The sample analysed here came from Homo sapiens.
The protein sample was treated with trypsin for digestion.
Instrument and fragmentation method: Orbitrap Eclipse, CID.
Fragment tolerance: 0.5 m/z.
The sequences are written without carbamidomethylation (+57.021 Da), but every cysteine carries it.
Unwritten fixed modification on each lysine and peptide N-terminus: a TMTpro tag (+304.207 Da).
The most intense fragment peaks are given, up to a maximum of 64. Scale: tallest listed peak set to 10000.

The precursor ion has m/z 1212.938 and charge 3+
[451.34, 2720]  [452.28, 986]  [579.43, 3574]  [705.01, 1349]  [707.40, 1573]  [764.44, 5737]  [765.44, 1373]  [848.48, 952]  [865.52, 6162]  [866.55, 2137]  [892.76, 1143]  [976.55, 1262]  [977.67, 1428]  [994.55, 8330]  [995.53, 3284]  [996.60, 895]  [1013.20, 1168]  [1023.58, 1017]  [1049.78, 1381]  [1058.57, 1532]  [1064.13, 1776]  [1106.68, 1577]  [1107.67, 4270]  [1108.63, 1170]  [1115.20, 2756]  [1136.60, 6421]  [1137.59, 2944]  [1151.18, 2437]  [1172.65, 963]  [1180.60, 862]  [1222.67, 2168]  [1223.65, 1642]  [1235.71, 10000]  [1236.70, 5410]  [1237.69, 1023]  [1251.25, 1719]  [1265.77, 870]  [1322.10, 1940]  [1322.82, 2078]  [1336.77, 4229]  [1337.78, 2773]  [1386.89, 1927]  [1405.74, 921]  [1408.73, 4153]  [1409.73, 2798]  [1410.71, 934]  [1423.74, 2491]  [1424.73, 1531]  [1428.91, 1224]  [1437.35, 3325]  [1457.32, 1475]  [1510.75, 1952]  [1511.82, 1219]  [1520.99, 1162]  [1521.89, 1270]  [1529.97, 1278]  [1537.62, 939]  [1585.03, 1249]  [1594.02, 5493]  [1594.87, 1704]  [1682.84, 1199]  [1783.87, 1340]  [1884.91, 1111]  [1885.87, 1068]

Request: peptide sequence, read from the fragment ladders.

The uncharged mass of the precursor at m/z 1212.938 (3+) is 3635.792 Da.

y series | from C-terminus | start H2O + H+ (19.018):
y1 451.34: +432.32 = K(+304.21)
y2 579.43: +128.09 = Q
y3 707.40: +127.97 = Q
y4 764.44: +57.04 = G
y5 865.52: +101.08 = T
y6 994.55: +129.03 = E
y7 1107.67: +113.12 = L/I
y8 1222.67: +115.00 = D
y9 1408.73: +186.06 = W
y10 1521.89: +113.16 = L/I
Between the last y ion and the whole peptide (MH+): 2114.91 = an unassigned stretch

b-ion series, N-terminus onward, starting at 1.007 (a proton):
b(n) 1023.58: +1022.57 = an unassigned stretch
b(n) 1136.60: +113.02 = L/I
b(n) 1235.71: +99.11 = V
b(n) 1336.77: +101.06 = T
b(n) 1423.74: +86.97 = S
b(n) 1510.75: +87.01 = S
b(n) 1682.84: +172.09 = a gap that could be A + T, or D + G
b(n) 1783.87: +101.03 = T
b(n) 1884.91: +101.04 = T

b 1884.91 plus y 1521.89 differs from the neutral mass plus two protons by 231.01 = a gap that could be A + C(+57.02)

Together the steps give [1022.57 Da]LVTSS[172.09 Da]TT[231.01 Da]LWDLETGQQK, with each open stretch written as its mass. L = Leu or Ile.

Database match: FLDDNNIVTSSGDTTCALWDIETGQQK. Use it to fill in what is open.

1022.57 Da is [TMTpro]-FLDDNN, whose residues add up to 1022.499.
172.09 Da is GD, whose residues add up to 172.048.
231.01 Da is C[Carbamidomethyl]A, whose residues add up to 231.068.
The peptide's calculated mass is 3635.791 Da.

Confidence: 99%
Assigned peaks:
451.34 y1
579.43 y2
707.40 y3
764.44 y4
865.52 y5
994.55 y6
1107.67 y7
1222.67 y8
1408.73 y9
705.01 y9²⁺
1521.89 y10
1064.13 y16²⁺
1151.18 y18²⁺
1251.25 y20²⁺
1023.58 b6
1136.60 b7
1235.71 b8
1336.77 b9
1423.74 b10
1510.75 b11
1682.84 b13
1783.87 b14
892.76 b14²⁺
1884.91 b15
1058.57 b17²⁺
1115.20 b18²⁺
1265.77 b20²⁺
1322.10 b21²⁺
1386.89 b22²⁺
1437.35 b23²⁺
1529.97 b25²⁺
1594.02 b26²⁺
848.48 y5-NH3
976.55 y6-H2O
1405.74 b10-H2O
765.44 y4 isotope
866.55 y5 isotope
995.53 y6 isotope
1137.59 b7 isotope
1223.65 y8 isotope
1236.70 b8 isotope
1337.78 b9 isotope
1409.73 y9 isotope
1424.73 b10 isotope
1511.82 b11 isotope
1885.87 b15 isotope